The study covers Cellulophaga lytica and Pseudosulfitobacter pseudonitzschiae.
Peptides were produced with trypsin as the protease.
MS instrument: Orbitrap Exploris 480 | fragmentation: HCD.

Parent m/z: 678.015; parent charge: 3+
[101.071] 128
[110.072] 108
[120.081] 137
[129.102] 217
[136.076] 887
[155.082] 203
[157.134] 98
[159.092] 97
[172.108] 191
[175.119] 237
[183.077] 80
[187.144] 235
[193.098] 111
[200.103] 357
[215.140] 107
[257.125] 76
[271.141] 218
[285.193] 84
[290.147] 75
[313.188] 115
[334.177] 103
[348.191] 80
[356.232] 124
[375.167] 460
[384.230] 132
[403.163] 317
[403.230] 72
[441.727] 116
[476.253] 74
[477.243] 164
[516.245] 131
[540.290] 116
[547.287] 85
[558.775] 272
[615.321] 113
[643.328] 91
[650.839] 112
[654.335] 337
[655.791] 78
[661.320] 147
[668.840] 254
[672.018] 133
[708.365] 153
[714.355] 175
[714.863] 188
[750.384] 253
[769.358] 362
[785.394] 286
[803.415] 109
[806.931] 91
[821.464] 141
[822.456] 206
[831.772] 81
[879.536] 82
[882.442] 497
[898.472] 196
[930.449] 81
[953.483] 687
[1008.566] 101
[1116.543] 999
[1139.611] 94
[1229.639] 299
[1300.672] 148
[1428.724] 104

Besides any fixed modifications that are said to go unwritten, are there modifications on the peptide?
No, there is none to report.

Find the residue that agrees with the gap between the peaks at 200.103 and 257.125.
The two peaks differ by 57.022; this matches glycine (G), residue mass 57.021.

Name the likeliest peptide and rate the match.
1. QAGYLAGAAIYALDNHIDR: 0.99

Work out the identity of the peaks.
101.071 (a1) | 110.072 (Imm-H) | 136.076 (Imm-Y) | 172.108 (a2) | 175.119 (y1) | 183.077 (b2-NH3) | 200.103 (b2) | 257.125 (b3) | 271.141 (internal AGAA) | 290.147 (y2) | 313.188 (internal LAGA) | 334.177 (internal GYL) | 348.191 (internal YLA) | 403.163 (b4-NH3) | 403.230 (y3) | 441.727 (y7++) | 477.243 (y8++) | 516.245 (b5-NH3) | 540.290 (y4) | 558.775 (y9++) | 615.321 (y10++) | 643.328 (b7-H2O) | 650.839 (y11++) | 654.335 (y5) | 661.320 (b7) | 672.018 (p-H2O+++) | 714.355 (b8-H2O) | 714.863 (y13++) | 750.384 (y14++) | 769.358 (y6) | 785.394 (b9-H2O) | 803.415 (b9) | 806.931 (y15++) | 882.442 (y7) | 898.472 (b10-H2O) | 953.483 (y8) | 1116.543 (y9) | 1229.639 (y10) | 1300.672 (y11) | 1428.724 (y13)

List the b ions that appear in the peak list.
b2, b3, b7 and b9.

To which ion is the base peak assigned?
m/z 1116.543, ion y9, the last 9 residues (YALDNHIDR), charge 1+.

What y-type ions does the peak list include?
y1, y2, y3, y4, y5, y6, y7, y8, y9, y10, y11, y13, y14 and y15.

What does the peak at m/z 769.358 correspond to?
The peak at m/z 769.358 comes from y6, that is, the last 6 residues (DNHIDR), charge 1+.